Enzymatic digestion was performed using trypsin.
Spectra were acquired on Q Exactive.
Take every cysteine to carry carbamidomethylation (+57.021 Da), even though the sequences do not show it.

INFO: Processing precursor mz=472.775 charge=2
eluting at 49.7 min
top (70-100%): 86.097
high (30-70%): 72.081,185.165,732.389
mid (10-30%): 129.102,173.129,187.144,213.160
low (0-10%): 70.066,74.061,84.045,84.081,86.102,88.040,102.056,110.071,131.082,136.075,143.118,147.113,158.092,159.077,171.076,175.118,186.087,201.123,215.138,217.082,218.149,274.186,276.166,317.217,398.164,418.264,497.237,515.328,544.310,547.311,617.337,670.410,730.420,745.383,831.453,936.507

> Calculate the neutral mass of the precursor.
Computed: 943.535 Da. Method: (m/z − 1.00728) × 2.

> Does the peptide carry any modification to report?
None.

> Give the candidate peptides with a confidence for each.
#1 LVNAETVAK (confident)

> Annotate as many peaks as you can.
Imm-L/I 86.097, a2 185.165, Imm-V 72.081, y7 732.389, b2 213.160, y1-H2O 129.102, internal NA 186.087, internal NA-CO 158.092, Imm-T 74.061, y3 317.217, Imm-K-NH3 84.081, y2-NH3 201.123, y8 831.453, y2 218.149, y1 147.113, y5 547.311, Imm-E 102.056, y4 418.264, Imm-E-H2O 84.045

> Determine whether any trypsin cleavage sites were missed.
No missed cleavages.

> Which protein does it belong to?
Glutamate dehydrogenase (GDH_2, B8C1E2, Thalassiosira pseudonana), residues 393 to 401.

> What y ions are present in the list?
y1, y2, y3, y4, y5, y7 and y8.

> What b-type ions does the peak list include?
b2.